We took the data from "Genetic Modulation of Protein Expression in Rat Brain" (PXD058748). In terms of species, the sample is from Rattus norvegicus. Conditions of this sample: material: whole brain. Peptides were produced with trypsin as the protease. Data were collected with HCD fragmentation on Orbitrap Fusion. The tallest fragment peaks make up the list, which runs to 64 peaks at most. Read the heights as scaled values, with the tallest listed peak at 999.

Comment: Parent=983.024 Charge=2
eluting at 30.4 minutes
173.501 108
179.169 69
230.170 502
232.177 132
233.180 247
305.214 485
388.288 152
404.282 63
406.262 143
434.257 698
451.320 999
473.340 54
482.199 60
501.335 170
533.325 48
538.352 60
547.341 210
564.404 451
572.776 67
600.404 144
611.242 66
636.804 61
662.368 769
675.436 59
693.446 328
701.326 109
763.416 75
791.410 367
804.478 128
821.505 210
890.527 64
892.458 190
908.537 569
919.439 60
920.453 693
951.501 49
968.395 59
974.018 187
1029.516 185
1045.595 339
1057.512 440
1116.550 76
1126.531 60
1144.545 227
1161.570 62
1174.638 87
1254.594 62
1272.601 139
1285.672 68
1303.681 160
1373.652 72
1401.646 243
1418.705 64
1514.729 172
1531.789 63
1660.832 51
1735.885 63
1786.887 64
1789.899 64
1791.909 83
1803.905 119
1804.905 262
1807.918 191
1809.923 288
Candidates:
#1 (+304.21)-ELDEEHSQELK(+304.21): 0.99
Formula: C72[13C]14H139N17[15N]4O30; Monoisotopic mass: 1964.0348 Da; Bonds covered: 10 of 10; Species: Rattus norvegicus; Precursor neutral mass: 1964.033 Da; Order not shown by the fragments: none
Assigned peaks: 305.21 cleaved tag, 406.26 a1, 434.26 b1, 451.32 y1, 482.20 int EHSQ, 547.34 b2, 564.40 y2, 572.78 b7 2+, 636.80 b8 2+, 662.37 b3, 675.44 y3-H2O, 693.45 y3, 701.33 b9 2+, 763.42 a4, 791.41 b4, 804.48 y4-NH3, 821.51 y4, 890.53 y5-H2O, 892.46 a5, 908.54 y5, 920.45 b5, 974.02 parent-H2O 2+, 1029.52 a6, 1045.60 y6, 1057.51 b6, 1116.55 a7, 1126.53 b7-H2O, 1144.55 b7, 1174.64 y7, 1254.59 b8-H2O, 1272.60 b8, 1285.67 y8-H2O, 1303.68 y8, 1373.65 a9, 1401.65 b9, 1418.71 y9, 1514.73 b10, 1531.79 y10